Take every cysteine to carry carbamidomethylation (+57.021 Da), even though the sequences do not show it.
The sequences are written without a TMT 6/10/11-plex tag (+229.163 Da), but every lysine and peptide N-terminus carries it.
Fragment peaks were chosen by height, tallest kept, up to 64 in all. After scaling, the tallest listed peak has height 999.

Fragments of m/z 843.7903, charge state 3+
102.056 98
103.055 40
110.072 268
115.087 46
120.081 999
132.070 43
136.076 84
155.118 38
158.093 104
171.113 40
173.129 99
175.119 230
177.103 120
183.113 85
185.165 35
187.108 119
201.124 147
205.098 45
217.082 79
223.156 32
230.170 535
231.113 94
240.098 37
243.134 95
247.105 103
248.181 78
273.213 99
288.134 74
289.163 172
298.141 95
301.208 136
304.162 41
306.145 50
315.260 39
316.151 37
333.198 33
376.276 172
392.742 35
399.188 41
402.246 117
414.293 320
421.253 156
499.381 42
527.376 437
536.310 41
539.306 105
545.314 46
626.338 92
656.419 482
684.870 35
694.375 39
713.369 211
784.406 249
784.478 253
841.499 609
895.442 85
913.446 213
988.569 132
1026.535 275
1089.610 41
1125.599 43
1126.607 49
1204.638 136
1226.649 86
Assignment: ALLEQGFTDVTVLEASSHIGGR (0.99)
Calculated monoisotopic mass: 2528.3438 Da
Mass error: +2.1 ppm
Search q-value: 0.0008
Source protein: Spermine oxidase (Smox, Q99K82)
Annotated peaks:
- imm E, 102.056
- imm H, 110.072
- imm F, 120.081
- y1-NH3, 158.093
- int. IG, 171.113
- int. VT-CO, 173.129
- y1, 175.119
- int. GF-CO, 177.103
- int. VT-H2O, 183.113
- int. VT, 201.124
- int. GF, 205.098
- int. TD, 217.082
- intact tag, 230.170
- int. LE, 243.134
- a1, 273.213
- int. GFT-H2O, 288.134
- y3, 289.163
- int. TDV-H2O, 298.141
- b1, 301.208
- int. GFT, 306.145
- int. TDV, 316.151
- y4, 402.246
- b2, 414.293
- a3, 499.381
- b3, 527.376
- y5, 539.306
- y6, 626.338
- b4, 656.419
- y7, 713.369
- y8, 784.406
- b5, 784.478
- b6, 841.499
- y9-H2O, 895.442
- y9, 913.446
- b7, 988.569
- y10, 1026.535
- b8, 1089.610
- y11, 1125.599
- y11+i, 1126.607
- b9, 1204.638
- y12, 1226.649

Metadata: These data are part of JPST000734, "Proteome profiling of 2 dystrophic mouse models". Sampled organism(s): Mus musculus. Digest: trypsin. These are HCD spectra acquired on Q Exactive.